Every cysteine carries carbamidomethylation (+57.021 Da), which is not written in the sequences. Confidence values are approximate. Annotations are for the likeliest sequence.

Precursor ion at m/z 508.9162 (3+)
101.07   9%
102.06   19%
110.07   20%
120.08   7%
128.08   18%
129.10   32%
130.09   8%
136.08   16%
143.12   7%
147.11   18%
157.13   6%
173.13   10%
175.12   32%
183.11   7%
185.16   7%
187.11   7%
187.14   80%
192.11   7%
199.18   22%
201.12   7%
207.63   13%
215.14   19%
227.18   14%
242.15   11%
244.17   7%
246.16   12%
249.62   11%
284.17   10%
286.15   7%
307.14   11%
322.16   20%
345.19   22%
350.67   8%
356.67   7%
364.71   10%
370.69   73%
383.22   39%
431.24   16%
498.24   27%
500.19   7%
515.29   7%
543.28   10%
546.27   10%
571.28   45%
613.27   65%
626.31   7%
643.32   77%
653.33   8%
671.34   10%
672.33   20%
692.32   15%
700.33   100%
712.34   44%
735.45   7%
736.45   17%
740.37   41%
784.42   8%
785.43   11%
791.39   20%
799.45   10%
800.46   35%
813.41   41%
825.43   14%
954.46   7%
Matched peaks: 175.12 [y1] | 246.16 [y2] | 383.22 [y3] | 192.11 [y3++] | 498.24 [y4] | 249.62 [y4++] | 613.27 [y5] | 307.14 [y5++] | 712.34 [y6] | 356.67 [y6++] | 825.43 [y7] | 954.46 [y8] | 345.19 [b3] | 571.28 [b5] | 286.15 [b5++] | 700.33 [b6] | 350.67 [b6++] | 813.41 [b7] | 672.33 [a6] | 102.06 [imm. E] | 110.07 [imm. H]
Likeliest peptide: RTSPEELVN[Deamidated]DHAR, high, 99%
Modified residues: deamidation on N9; Molecular formula: C62H101N21O24; Explained intensity: 42%; Bonds covered: 9 of 12; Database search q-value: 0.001; Order not shown by the fragments: R1-S3, P4-E5

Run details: Species of origin: Homo sapiens. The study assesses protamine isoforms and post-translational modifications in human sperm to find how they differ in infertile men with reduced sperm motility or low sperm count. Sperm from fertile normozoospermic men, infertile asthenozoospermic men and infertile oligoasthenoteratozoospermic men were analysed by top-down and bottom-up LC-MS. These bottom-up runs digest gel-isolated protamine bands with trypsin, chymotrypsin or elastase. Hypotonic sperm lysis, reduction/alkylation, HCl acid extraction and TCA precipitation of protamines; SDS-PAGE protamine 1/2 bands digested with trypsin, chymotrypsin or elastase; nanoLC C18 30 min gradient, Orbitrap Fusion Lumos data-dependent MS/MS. Conditions of this sample: material: sperm; extract: acid-extracted protamines, gel bands of protamine 1 and 2. The protein sample was treated with trypsin for digestion. Measured on Orbitrap Fusion Lumos.